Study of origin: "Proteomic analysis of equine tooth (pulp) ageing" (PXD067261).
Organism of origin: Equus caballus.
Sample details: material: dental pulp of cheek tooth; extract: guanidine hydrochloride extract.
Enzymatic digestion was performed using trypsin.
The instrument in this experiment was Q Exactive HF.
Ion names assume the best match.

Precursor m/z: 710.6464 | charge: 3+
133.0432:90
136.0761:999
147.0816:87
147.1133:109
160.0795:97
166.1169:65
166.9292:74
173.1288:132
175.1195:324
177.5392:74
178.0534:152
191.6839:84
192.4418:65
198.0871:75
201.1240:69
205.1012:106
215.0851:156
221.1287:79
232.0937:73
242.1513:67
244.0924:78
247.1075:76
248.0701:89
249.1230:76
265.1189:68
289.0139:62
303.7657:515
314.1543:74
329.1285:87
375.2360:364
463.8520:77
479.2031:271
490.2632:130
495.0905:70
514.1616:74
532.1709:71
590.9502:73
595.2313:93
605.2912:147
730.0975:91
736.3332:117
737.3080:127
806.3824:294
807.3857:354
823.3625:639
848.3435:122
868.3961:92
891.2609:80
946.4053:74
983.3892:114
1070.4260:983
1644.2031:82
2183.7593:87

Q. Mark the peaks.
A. {"y9+": 1070.4260, "y7+": 823.3625, "y3+": 375.2360, "y1+": 175.1195, "b2-H2O+": 215.0851, "y5+": 605.2912, "y4+": 490.2632, "b8+": 848.3435, "y6+": 736.3332, "y8+": 983.3892, "a2+": 205.1012, "imm. C(cam)": 133.0432, "b3-H2O+": 314.1543}

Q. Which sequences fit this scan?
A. MTVDESGQLVSC(+57.02)SMDDTVR
P(correct): 0.99

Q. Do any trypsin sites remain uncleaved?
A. Missed cleavages: none.

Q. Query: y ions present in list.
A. y1, y3, y4, y5, y6, y7, y8 and y9.

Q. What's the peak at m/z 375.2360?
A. What appears at m/z 375.2360 is y3+, namely the last 3 residues (TVR), charge 1+.

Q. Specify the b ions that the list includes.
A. b8.